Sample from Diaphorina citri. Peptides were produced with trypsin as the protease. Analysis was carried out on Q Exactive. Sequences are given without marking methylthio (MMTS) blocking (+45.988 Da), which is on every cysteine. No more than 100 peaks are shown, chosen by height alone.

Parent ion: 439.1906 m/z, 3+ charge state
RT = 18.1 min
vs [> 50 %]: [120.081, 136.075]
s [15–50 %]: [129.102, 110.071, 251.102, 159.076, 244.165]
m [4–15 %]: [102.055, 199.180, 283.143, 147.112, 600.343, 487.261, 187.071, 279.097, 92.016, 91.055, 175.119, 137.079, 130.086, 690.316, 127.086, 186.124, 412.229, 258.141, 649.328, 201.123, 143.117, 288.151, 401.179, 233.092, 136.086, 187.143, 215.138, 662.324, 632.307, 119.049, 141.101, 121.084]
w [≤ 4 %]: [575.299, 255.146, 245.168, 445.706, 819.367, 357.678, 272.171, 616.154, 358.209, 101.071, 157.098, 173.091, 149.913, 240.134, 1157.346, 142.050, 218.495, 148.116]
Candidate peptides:
#1 FYDAEDYHQK	99%
Mods: none; Formula: C60H78N14O20; Calculated mass: 1314.5517 Da; Error: -1.3 ppm; Intensity explained: 68%; Bond coverage: 6 of 9; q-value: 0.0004; Precursor neutral mass: 1314.550 Da; Stretches of unproven order: F1-D3, H8-Q9
Ion assignments:
ion	m/z
imm Q	101.071
imm E	102.055
imm H	110.071
imm F	120.081
imm F 13C	121.084
y1-H2O	129.102
y1-NH3	130.086
imm Y	136.075
imm Y 13C	137.079
y1	147.112
y1 13C	148.116
int DA-CO	159.076
int DA	187.071
int YD-CO	251.102
y2-NH3	258.141
int YD	279.097
a2	283.143
y4 2+	288.151
y6-H2O 2+	401.179
y3	412.229
y7 2+	445.706
y4	575.299
y5	690.316
y6	819.367